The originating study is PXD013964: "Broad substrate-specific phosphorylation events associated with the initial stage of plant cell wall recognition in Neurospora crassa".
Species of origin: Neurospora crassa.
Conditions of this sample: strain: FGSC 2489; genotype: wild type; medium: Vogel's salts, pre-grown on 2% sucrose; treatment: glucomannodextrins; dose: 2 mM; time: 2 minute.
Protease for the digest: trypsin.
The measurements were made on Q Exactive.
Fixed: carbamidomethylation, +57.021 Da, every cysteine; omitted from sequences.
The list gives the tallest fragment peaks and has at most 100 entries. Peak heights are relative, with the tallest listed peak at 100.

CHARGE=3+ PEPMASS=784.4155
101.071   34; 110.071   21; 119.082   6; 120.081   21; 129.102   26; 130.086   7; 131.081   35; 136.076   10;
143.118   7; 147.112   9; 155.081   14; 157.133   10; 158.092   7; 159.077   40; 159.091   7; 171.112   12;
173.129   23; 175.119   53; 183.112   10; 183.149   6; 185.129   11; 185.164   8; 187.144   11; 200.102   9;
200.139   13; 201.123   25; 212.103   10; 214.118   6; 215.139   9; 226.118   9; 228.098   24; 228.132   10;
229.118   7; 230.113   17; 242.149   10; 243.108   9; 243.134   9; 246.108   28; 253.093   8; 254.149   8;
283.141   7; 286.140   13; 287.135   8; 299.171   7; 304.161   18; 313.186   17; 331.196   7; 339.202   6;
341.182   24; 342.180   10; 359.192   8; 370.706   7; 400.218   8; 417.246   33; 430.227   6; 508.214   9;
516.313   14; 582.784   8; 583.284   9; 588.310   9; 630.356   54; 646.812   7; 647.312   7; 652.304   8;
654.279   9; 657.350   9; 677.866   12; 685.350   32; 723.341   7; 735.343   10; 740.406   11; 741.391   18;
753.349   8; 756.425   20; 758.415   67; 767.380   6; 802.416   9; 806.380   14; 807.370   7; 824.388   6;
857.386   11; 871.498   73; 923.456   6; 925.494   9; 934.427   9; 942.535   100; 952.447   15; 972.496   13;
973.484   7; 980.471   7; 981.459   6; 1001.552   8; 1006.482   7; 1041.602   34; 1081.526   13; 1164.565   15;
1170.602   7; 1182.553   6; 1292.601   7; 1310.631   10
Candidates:
1. SASIAQVHDTATQVALQNVIER (prob. 0.99)
PTMs: none
Theoretical neutral mass: 2350.2241 Da
Error: +0.2 ppm
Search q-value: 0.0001
Protein match: 26S proteasome regulatory subunit RPN2 (rpn-2, Q7S0G3)
Location: 183-204
Order taken from the database: S1-A2, Q6-V7, H8-A11, T12-Q13
Assigned peaks: 175.119 = y1, 304.161 = y2, 417.246 = y3, 516.313 = y4, 630.356 = y5, 758.415 = y6, 871.498 = y7, 942.535 = y8, 1041.602 = y9, 159.077 = b2, 246.108 = b3, 359.192 = b4, 430.227 = b5, 657.350 = b7, 1081.526 = b11, 1310.631 = b13, 158.092 = y1-NH3, 287.135 = y2-NH3, 400.218 = y3-NH3, 740.406 = y6-H2O, 741.391 = y6-NH3, 370.706 = y6-H2O²⁺, 228.098 = b3-H2O, 341.182 = b4-H2O, 1164.565 = b12-H2O, 582.784 = b12-H2O²⁺, 646.812 = b13-H2O²⁺, 647.312 = b13-NH3²⁺, 131.081 = a2, 331.196 = a4, 143.118 = int VA-CO, 157.133 = int IA-CO, 171.112 = int VA, 173.129 = int SI-CO, 183.112 = int SI-H2O, 185.129 = int IA, 200.102 = int AQ, 200.139 = int QV-CO, 201.123 = int SI, 212.103 = int TQ-H2O, 214.118 = int NV, 215.139 = int IE-CO, 228.132 = int QV, 230.113 = int TQ, 242.149 = int LQ, 243.108 = int QN, 243.134 = int IE, 253.093 = int HD, 299.171 = int AQV, 313.186 = int IAQ, 101.071 = imm(Q), 110.071 = imm(H), 583.284 = b12-H2O²⁺+i